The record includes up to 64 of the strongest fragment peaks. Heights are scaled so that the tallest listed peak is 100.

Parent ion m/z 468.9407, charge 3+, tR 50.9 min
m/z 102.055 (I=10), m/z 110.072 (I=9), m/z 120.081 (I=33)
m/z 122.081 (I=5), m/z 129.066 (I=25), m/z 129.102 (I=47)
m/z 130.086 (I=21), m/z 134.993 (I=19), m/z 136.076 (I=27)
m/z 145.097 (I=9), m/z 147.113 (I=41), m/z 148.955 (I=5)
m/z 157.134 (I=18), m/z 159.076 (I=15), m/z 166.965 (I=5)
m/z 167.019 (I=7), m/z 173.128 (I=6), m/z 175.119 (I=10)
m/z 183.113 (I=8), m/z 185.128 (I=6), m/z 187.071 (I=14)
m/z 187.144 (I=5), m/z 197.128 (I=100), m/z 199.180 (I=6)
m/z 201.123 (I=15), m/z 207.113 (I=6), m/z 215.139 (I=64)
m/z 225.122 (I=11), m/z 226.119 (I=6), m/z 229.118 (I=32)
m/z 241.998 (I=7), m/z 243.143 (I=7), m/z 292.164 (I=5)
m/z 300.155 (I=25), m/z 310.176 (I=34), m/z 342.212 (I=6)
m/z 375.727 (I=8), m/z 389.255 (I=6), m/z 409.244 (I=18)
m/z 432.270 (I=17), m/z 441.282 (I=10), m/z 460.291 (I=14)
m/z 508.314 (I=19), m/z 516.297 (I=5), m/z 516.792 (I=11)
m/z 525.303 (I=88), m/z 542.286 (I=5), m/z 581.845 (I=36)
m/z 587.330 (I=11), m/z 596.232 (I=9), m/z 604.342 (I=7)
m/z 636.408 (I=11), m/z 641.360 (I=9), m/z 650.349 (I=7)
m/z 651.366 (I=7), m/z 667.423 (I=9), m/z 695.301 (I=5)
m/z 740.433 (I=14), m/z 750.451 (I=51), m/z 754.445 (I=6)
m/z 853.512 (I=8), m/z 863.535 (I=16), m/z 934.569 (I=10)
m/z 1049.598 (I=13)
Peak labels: 147.113 y1, 310.176 y2, 409.244 y3, 508.314 y4, 636.408 y5, 750.451 y6, 375.727 y6^2, 863.535 y7, 432.270 y7^2, 934.569 y8, 1049.598 y9, 525.303 y9^2, 581.845 y10^2, 542.286 b5, 129.102 y1-18, 130.086 y1-17, 292.164 y2-18, 516.297 y9-18^2, 516.792 y9-17^2, 225.122 b2-18, 102.055 a1, 215.139 a2, 157.134 internal AI-28, 159.076 internal DA-28, 185.128 internal AI, 187.071 internal DA, 201.123 internal ID-28, 229.118 internal ID, 243.143 internal NK, 300.155 internal IDA, 342.212 internal NKV, 441.282 internal NKVV, 136.076 Y immonium
Sequence: Q[Deamidated]IIDAINKVVYK
Certainty: 0.99
Not ruled out: none in contention
Chemical formula: C65H109N15O19
Calculated monoisotopic mass: 1403.8024 Da
Precursor error: -1.5 ppm
Intensity explained: 65%
Backbone bonds with an ion: 10 of 11
Protein: Collagen alpha-3(VI) chain (COL6A3, P12111)
Protein's organism: Homo sapiens
Residues whose order the peaks leave open: Q1-I2

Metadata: The sample originates from Homo sapiens. Recorded for this sample: run type: fraction series; material: ureter tissue; clinical group: healthy; extract: whole tissue protein extract, OFFGel isoelectric focusing prefractionation, tryptic digest; method: Q Exactive, 120 min reversed-phase gradient, DDA; fraction: OFFGel fraction 4. Proteins were subjected to digestion with trypsin. MS/MS fragmentation: HCD.